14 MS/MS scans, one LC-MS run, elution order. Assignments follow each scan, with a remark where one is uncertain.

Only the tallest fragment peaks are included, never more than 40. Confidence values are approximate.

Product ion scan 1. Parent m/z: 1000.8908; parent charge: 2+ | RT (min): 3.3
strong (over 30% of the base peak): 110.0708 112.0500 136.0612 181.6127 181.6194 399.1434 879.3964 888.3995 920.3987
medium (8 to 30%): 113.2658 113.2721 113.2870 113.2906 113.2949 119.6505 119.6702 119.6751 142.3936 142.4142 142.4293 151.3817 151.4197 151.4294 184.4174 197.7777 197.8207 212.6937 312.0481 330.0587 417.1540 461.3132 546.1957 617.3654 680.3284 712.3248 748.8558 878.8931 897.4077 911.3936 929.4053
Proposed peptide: [+304.2071]-RSS[+79.9663]M[+15.9949]SM[+15.9949]EETEHTC[+57.0215]
Posterior probability: 45%
Not ruled out: [+304.2071]-RS[+79.9663]SM[+15.9949]SM[+15.9949]EETEHTC[+57.0215] (25%); [+304.2071]-RSSM[+15.9949]S[+79.9663]M[+15.9949]EETEHTC[+57.0215] (15%); [+304.2071]-RSSM[+15.9949]SM[+15.9949]EET[+79.9663]EHTC[+57.0215] (5%)
Ion assignments (top candidate): imm H 110.0708; y3-H2O+ 399.1434; y3+ 417.1540; b1+ 461.3132; y4+ 546.1957; b3-H3PO4+ 617.3654

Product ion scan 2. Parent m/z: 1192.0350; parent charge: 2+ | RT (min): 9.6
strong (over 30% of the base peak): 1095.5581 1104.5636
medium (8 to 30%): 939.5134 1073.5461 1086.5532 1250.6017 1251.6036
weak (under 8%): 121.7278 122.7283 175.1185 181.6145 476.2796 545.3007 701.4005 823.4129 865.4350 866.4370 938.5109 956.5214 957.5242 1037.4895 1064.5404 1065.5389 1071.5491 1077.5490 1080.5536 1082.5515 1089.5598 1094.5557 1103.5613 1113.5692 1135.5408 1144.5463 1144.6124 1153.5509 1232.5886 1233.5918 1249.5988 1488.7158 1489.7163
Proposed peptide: [+304.2071]-GNS[+79.9663]RPGT[+79.9663]PSAEGGSTSSTLR
Posterior probability: 65%
Not ruled out: [+304.2071]-GNS[+79.9663]RPGTPS[+79.9663]AEGGSTSSTLR (15%)
Ion assignments (top candidate): y1+ 175.1185; b2+ 476.2796; b3-H3PO4+ 545.3007; b4-H3PO4+ 701.4005; y9+ 865.4350; y12-NH3+ 1135.5408; y13-NH3+ 1232.5886; y13-NH3+ isotope 1233.5918; y13+ 1249.5988

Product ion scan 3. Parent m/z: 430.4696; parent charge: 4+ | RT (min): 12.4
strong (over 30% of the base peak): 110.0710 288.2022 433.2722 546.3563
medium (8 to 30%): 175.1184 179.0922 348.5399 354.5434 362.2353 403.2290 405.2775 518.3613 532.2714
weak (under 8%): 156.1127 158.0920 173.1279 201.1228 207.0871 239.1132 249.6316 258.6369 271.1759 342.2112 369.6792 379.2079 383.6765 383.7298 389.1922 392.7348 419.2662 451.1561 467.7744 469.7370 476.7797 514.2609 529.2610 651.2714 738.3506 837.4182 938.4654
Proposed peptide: [+304.2071]-GALHTVS[+79.9663]HEDIR
Posterior probability: 99%
Ion assignments: imm H 110.0710; y1-NH3+ 158.0920; internal TV-CO 173.1279; y1+ 175.1184; internal TV 201.1228; internal HT 239.1132; y2-NH3+ 271.1759; y2+ 288.2022; b4++ 342.2112; b1+ 362.2353; y6-H3PO4++ 369.6792; b5-H2O++ 383.7298; b5++ 392.7348; y3+ 403.2290; a2+ 405.2775; b2+ 433.2722; y8-H3PO4++ 469.7370; b7-H3PO4++ 476.7797; y4-H2O+ 514.2609; a3+ 518.3613; y4+ 532.2714; b3+ 546.3563; y6-H3PO4+ 738.3506; y7-H3PO4+ 837.4182; y8-H3PO4+ 938.4654

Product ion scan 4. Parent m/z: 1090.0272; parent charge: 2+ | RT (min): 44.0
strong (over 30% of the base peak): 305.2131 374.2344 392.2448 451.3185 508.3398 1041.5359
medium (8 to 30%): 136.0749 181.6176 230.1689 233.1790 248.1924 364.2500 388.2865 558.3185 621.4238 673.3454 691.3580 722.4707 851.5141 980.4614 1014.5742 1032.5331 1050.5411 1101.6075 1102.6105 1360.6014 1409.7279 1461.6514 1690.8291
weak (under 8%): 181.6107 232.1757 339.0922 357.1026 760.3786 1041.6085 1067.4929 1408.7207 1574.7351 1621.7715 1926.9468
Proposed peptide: [+304.2071]-SPS[+79.9663]DSGYSYETIGK[+304.2071]
Posterior probability: 45%
Not ruled out: [+304.2071]-SPSDS[+79.9663]GYSYETIGK[+304.2071] (30%); [+304.2071]-S[+79.9663]PSDSGYSYETIGK[+304.2071] (25%)
Ion assignments (top candidate): imm Y 136.0749; intact tag 305.2131; a1+ 364.2500; b1+ 392.2448; y1+ 451.3185; y2+ 508.3398; b3-H3PO4+ 558.3185; y3+ 621.4238; b4-H3PO4+ 673.3454; y4+ 722.4707; b5-H3PO4+ 760.3786; y5+ 851.5141; b7-H3PO4+ 980.4614; y6+ 1014.5742; b8-H3PO4+ 1067.4929; y7+ 1101.6075; y7+ isotope 1102.6105; y10+ 1408.7207

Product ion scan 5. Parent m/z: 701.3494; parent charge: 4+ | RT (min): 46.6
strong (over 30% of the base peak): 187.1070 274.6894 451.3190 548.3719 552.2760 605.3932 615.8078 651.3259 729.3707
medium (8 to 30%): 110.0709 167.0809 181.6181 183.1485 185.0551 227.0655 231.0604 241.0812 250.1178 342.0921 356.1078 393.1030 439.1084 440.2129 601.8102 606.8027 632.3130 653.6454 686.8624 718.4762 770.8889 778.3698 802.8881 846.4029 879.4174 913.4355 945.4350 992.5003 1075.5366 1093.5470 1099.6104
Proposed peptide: [+304.2071]-SC[+57.0215]PETLTHAVGM[+15.9949]SES[+79.9663]PIGPK[+304.2071]
Posterior probability: 98%
Ion assignments: imm H 110.0709; y2++ 274.6894; y1+ 451.3190; y2+ 548.3719; b2+ 552.2760; y3+ 605.3932; b8-H2O++ 606.8027; b8++ 615.8078; b9++ 651.3259; y4+ 718.4762; b11++ 729.3707; b4+ 778.3698; b12++ 802.8881; b13++ 846.4029; b5+ 879.4174; b15-H3PO4++ 945.4350; b6+ 992.5003; b7-H2O+ 1075.5366; b7+ 1093.5470

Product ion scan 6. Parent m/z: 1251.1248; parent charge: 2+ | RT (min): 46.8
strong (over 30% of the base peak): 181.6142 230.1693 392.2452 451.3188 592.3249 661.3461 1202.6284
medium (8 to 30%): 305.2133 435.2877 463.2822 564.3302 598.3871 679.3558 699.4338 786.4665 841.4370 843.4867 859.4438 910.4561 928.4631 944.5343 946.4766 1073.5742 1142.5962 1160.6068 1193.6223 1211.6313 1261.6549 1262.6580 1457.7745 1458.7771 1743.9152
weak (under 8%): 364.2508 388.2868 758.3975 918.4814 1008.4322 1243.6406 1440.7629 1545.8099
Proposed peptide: [+304.2071]-SAESPTS[+79.9663]PVTSETGSTFK[+304.2071]
Posterior probability: 75%
Not ruled out: [+304.2071]-SAESPT[+79.9663]SPVTSETGSTFK[+304.2071] (20%)
Ion assignments (top candidate): intact tag 305.2133; a1+ 364.2508; b1+ 392.2452; a2+ 435.2877; y1+ 451.3188; b2+ 463.2822; a3+ 564.3302; b3+ 592.3249; y2+ 598.3871; b4-H2O+ 661.3461; b4+ 679.3558; y3+ 699.4338; b5-H2O+ 758.3975; y4+ 786.4665; y5+ 843.4867; b6-H2O+ 859.4438; y6+ 944.5343; b7-H3PO4+ 946.4766; y7+ 1073.5742; b9-H3PO4+ 1142.5962; y8+ 1160.6068; b10-H3PO4+ 1243.6406; y9+ 1261.6549; y9+ isotope 1262.6580; y11+ 1457.7745; y11+ isotope 1458.7771

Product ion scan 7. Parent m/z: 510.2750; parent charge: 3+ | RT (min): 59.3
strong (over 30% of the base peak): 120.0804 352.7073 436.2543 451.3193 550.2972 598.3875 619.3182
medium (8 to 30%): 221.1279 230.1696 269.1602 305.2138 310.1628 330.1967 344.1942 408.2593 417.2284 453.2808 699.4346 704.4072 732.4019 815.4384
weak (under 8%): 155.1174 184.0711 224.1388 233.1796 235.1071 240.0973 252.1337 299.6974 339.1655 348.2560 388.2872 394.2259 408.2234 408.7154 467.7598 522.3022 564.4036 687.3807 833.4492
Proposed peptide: [+304.2071]-MNS[+79.9663]LTFK[+304.2071]
Posterior probability: 99%
Ion assignments: imm F 120.0804; y2++ 299.6974; intact tag 305.2138; a1+ 408.2593; b1+ 436.2543; y1+ 451.3193; a2+ 522.3022; b2+ 550.2972; y2+ 598.3875; b3-H3PO4+ 619.3182; y3+ 699.4346; b4-H3PO4+ 732.4019; b5-H3PO4+ 833.4492

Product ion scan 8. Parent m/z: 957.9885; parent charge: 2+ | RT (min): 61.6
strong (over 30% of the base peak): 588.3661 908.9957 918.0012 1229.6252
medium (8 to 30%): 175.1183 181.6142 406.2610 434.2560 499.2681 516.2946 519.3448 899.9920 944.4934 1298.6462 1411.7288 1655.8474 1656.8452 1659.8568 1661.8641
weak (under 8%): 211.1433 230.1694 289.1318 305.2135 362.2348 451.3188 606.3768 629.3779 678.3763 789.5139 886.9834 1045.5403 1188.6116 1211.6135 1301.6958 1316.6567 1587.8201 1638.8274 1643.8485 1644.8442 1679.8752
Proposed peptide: [+304.2071]-TIS[+79.9663]PSTSNNIPLMR
Posterior probability: 90%
Not ruled out: [+304.2071]-TISPS[+79.9663]TSNNIPLMR (5%)
Ion assignments (top candidate): y1+ 175.1183; internal IP 211.1433; y2-NH3+ 289.1318; intact tag 305.2135; b1+ 406.2610; y4-NH3+ 499.2681; y4+ 516.2946; b2+ 519.3448; b3-H3PO4+ 588.3661; y5+ 629.3779; precursor-H3PO4++ 908.9957; y8+ 944.4934; y9+ 1045.5403; b9-H3PO4+ 1188.6116; y11-H2O+ 1211.6135; y11+ 1229.6252; y12-H3PO4+ 1298.6462; b10-H3PO4+ 1301.6958; y13-H3PO4+ 1411.7288

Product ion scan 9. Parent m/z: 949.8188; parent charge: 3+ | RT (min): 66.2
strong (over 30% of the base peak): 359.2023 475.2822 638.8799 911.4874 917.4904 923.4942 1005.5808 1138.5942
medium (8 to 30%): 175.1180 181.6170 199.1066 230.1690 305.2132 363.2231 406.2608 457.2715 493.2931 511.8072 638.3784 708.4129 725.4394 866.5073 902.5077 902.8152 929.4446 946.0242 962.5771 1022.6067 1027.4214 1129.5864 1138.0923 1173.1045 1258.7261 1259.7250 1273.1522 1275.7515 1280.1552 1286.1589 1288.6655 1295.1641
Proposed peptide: [+304.2071]-TS[+79.9663]PC[+57.0215]QSPTISEGPVPSLPIRPSR
Posterior probability: 80%
Not ruled out: [+304.2071]-TSPC[+57.0215]QS[+79.9663]PTISEGPVPSLPIRPSR (10%)
Ion assignments (top candidate): y1+ 175.1180; intact tag 305.2132; y3+ 359.2023; y6++ 363.2231; b1+ 406.2608; b2-H3PO4+ 475.2822; y9++ 511.8072; y12++ 638.3784; y12++ isotope 638.8799; y6-NH3+ 708.4129; y6+ 725.4394; y9-NH3+ 1005.5808; y9+ 1022.6067; b6-H2O+ 1027.4214; y21-NH3++ 1129.5864; y21++ 1138.0923; y12-NH3+ 1258.7261; y12-NH3+ isotope 1259.7250; y12+ 1275.7515

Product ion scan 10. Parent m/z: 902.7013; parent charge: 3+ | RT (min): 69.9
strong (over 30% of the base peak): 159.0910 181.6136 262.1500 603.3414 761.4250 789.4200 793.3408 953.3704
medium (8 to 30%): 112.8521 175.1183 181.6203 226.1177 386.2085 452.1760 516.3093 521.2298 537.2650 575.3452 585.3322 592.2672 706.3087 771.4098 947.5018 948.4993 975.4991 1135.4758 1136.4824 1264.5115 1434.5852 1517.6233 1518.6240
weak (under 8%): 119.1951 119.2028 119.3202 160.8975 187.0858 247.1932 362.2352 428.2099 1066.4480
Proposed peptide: [+304.2071]-GPGSWWTS[+79.9663]TES[+79.9663]LC[+57.0215]SNASGDSR
Posterior probability: 45%
Not ruled out: [+304.2071]-GPGSWWT[+79.9663]STES[+79.9663]LC[+57.0215]SNASGDSR (30%); [+304.2071]-GPGSWWTST[+79.9663]ES[+79.9663]LC[+57.0215]SNASGDSR (15%)
Ion assignments (top candidate): imm W 159.0910; y1+ 175.1183; y2+ 262.1500; b1+ 362.2352; b3+ 516.3093; y5+ 521.2298; a4+ 575.3452; b4-H2O+ 585.3322; y6+ 592.2672; b4+ 603.3414; y7+ 706.3087; a5+ 761.4250; b5-H2O+ 771.4098; b5+ 789.4200; y8+ 793.3408; a6+ 947.5018; y9+ 953.3704; b6+ 975.4991; y10+ 1066.4480; y11-H3PO4+ 1135.4758; y11-H3PO4+ isotope 1136.4824; y12-H3PO4+ 1264.5115

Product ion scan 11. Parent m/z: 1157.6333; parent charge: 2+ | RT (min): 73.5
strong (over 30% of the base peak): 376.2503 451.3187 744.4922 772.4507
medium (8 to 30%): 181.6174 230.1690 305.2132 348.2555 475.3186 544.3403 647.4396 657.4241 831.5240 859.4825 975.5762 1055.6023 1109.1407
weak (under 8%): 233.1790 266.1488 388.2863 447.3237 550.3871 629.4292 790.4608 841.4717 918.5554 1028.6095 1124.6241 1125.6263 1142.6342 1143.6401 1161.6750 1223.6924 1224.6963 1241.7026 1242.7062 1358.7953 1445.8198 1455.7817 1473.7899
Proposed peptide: [+304.2071]-AVS[+79.9663]LDSPVSVGSSPPVK[+304.2071]
Posterior probability: 75%
Not ruled out: [+304.2071]-AVSLDS[+79.9663]PVSVGSSPPVK[+304.2071] (25%)
Ion assignments (top candidate): intact tag 305.2132; a1+ 348.2555; b1+ 376.2503; a2+ 447.3237; y1+ 451.3187; b2+ 475.3186; b3-H3PO4+ 544.3403; y2+ 550.3871; y3-H2O+ 629.4292; y3+ 647.4396; b4-H3PO4+ 657.4241; y4+ 744.4922; b5-H3PO4+ 772.4507; y5+ 831.5240; b6-H3PO4+ 859.4825; y6+ 918.5554; y7+ 975.5762; b8-H3PO4+ 1055.6023; b9-H3PO4+ 1142.6342; y9+ 1161.6750; b10-H3PO4+ 1241.7026; b10-H3PO4+ isotope 1242.7062

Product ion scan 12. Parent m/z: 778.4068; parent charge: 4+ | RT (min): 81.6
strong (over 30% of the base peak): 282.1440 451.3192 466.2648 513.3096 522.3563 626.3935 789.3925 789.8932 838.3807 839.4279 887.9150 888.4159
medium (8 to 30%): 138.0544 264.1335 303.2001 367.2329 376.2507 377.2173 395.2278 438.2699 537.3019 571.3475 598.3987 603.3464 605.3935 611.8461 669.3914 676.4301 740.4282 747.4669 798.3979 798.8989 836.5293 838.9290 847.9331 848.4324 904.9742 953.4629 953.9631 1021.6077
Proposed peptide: [+304.2071]-AHLPLGQSNSC[+57.0215]GS[+79.9663]VLPPSLAAM[+15.9949]AK[+304.2071]
Posterior probability: 50%
Not ruled out: [+304.2071]-AHLPLGQSNS[+79.9663]C[+57.0215]GSVLPPSLAAM[+15.9949]AK[+304.2071] (45%); [+304.2071]-AHLPLGQS[+79.9663]NSC[+57.0215]GSVLPPSLAAM[+15.9949]AK[+304.2071] (5%)
Ion assignments (top candidate): internal PPS-H2O 264.1335; internal PPS 282.1440; b1+ 376.2507; internal LPPS 395.2278; b6-H2O++ 438.2699; y1+ 451.3192; internal PPSLA 466.2648; b2+ 513.3096; y2+ 522.3563; internal PPSLAA 537.3019; y9-CH4SO++ 571.3475; a3+ 598.3987; y9++ 603.3464; y3-CH4SO+ 605.3935; b9++ 611.8461; b3+ 626.3935; y3+ 669.3914; y4-CH4SO+ 676.4301; y4+ 740.4282; y5-CH4SO+ 747.4669; b13-H3PO4++ 798.3979; b13-H3PO4++ isotope 798.8989; b5+ 836.5293; b13-H2O++ 838.3807; b14-H3PO4++ 847.9331; b14-H3PO4++ isotope 848.4324; b14-H2O++ 887.9150; b14-NH3++ 888.4159; b15++ 953.4629; b15++ isotope 953.9631; b7+ 1021.6077

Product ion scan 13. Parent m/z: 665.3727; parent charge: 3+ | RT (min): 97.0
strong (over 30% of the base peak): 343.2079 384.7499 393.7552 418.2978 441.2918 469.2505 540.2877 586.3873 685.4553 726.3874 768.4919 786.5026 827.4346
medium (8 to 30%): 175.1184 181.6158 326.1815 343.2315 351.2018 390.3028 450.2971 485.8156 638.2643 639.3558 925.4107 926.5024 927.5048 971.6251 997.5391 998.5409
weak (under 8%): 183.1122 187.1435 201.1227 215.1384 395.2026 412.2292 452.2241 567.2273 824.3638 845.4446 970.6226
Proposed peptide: [+304.2071]-IPAVTLAVTSVAGS[+79.9663]PAR
Posterior probability: 99%
Ion assignments: y1+ 175.1184; internal VT-H2O 183.1122; internal TL-CO 187.1435; internal VT 201.1227; internal TL 215.1384; y3-NH3+ 326.1815; y3+ 343.2079; a1+ 390.3028; y4-H3PO4+ 412.2292; b1+ 418.2978; y5-H3PO4+ 469.2505; y6-H3PO4+ 540.2877; y5+ 567.2273; b3+ 586.3873; y6+ 638.2643; y7-H3PO4+ 639.3558; b4+ 685.4553; y8-H3PO4+ 726.3874; b5-H2O+ 768.4919; b5+ 786.5026; y8+ 824.3638; y9-H3PO4+ 827.4346; y9+ 925.4107; y10-H3PO4+ 926.5024; y10-H3PO4+ isotope 927.5048; b7+ 970.6226; b7+ isotope 971.6251; y11-H3PO4+ 997.5391; y11-H3PO4+ isotope 998.5409

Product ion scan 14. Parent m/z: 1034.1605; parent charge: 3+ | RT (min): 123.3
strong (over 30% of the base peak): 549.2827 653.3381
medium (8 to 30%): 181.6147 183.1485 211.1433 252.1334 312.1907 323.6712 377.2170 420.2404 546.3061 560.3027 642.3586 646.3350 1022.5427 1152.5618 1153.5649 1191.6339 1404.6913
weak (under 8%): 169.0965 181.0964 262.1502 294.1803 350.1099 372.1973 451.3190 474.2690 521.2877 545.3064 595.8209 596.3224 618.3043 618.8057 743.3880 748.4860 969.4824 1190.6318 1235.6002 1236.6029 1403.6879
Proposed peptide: [+304.2071]-DEPPPLS[+79.9663]PAPLTPAT[+79.9663]PSSLDPFFSR
Posterior probability: 85%
Ion assignments: internal PA 169.0965; internal PL-CO 183.1485; internal PL 211.1433; y2+ 262.1502; internal PLT-H2O 294.1803; internal PLT 312.1907; internal PAT[+79.9663] 350.1099; b1+ 420.2404; a2+ 521.2877; b2+ 549.2827; y11-H3PO4++ 618.3043; y11-H3PO4++ isotope 618.8057; b3+ 646.3350; y5+ 653.3381; b4+ 743.3880; b7-H3PO4+ 1022.5427; y10+ 1152.5618; y10+ isotope 1153.5649; b9-H3PO4+ 1190.6318; b9-H3PO4+ isotope 1191.6339; y11-H3PO4+ 1235.6002; y11-H3PO4+ isotope 1236.6029; y13-H3PO4+ 1403.6879

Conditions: Derived from Homo sapiens. Sample conditions: strain: RPE1; material: cells; tmt mix: wild type and Cdh1 mutant, barasertib and untreated. Digest: trypsin. Fragment spectra were generated by HCD and measured on Orbitrap Eclipse.